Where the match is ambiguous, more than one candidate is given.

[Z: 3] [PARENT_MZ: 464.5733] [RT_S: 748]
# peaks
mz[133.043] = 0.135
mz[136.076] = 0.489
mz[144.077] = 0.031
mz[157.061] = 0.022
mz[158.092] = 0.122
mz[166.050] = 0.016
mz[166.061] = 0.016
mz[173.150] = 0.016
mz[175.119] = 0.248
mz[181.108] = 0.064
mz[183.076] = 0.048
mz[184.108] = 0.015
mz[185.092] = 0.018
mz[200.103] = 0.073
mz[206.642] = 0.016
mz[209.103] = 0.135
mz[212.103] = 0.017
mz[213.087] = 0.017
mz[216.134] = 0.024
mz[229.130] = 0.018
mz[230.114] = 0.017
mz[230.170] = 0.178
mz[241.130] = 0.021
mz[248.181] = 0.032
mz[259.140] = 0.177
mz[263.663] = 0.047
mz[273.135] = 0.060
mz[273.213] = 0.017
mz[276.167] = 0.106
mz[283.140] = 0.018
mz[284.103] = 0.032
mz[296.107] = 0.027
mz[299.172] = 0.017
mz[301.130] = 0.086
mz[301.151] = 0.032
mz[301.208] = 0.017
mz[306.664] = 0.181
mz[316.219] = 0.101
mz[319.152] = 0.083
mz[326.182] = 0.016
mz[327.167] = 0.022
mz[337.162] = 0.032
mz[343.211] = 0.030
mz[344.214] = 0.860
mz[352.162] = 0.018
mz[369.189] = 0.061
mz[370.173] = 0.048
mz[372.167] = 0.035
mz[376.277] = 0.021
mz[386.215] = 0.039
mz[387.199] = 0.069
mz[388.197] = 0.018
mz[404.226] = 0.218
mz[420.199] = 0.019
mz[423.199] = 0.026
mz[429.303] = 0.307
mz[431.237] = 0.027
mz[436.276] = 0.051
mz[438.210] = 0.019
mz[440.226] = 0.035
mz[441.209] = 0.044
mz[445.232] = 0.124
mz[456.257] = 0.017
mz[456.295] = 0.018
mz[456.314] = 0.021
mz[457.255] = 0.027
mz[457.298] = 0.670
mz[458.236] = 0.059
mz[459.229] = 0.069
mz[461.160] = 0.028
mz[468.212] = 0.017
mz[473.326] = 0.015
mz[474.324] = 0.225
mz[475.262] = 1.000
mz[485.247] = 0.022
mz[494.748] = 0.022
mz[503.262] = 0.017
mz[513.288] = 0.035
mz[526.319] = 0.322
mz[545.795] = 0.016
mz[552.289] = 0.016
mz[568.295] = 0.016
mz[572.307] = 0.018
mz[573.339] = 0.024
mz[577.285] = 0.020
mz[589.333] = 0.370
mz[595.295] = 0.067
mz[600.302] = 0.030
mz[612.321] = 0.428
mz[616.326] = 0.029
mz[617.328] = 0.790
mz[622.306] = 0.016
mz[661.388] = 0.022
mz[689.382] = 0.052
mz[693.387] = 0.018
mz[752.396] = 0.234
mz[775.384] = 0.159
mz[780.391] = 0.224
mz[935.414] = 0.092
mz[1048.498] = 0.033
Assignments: 133.043 [C(cam) immonium], 136.076 [Y immonium], 158.092 [y1-NH3+], 175.119 [y1+], 181.108 [int(HA-CO)], 200.103 [int(AQ)], 209.103 [int(HA)], 212.103 [int(QT-H2O)], 229.130 [y4-H2O++], 230.114 [int(QT)], 230.170 [intact tag], 259.140 [y2-NH3+], 273.135 [int(YH-CO)], 276.167 [y2+], 283.140 [int(AQT-H2O)], 301.130 [int(YH)], 301.151 [int(AQT)], 306.664 [y5++], 316.219 [a1+], 337.162 [int(HAQ)], 344.214 [b1+], 372.167 [int(YHA)], 386.215 [y3-H2O+], 387.199 [y3-NH3+], 388.197 [y6++], 404.226 [y3+], 429.303 [a2+], 438.210 [int(HAQT)], 457.255 [y4-H2O+], 457.298 [b2+], 458.236 [y4-NH3+], 459.229 [b5++], 461.160 [int(C(cam)YH)], 468.212 [y7++], 475.262 [y4+], 494.748 [b6++], 589.333 [a3+], 595.295 [y5-NH3+], 600.302 [b3-NH3+], 612.321 [y5+], 617.328 [b3+], 752.396 [a4+], 775.384 [y6+], 780.391 [b4+], 935.414 [y7+], 1048.498 [y8+]
Top hit: (tmt)-NLC(cam)YHAQTR
Match confidence: firm
Modifications: a TMT 6/10/11-plex tag on the N-terminus and carbamidomethylation on C3 | Theoretical neutral mass: 1390.6979 Da | Explained intensity: 80% | Precursor neutral mass: 1390.698 Da | Order not shown by the fragments: none

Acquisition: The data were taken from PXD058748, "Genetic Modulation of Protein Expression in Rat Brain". Taxon: Rattus norvegicus. Sample conditions: material: whole brain. Protease used: trypsin. Data were collected with HCD fragmentation on Orbitrap Fusion.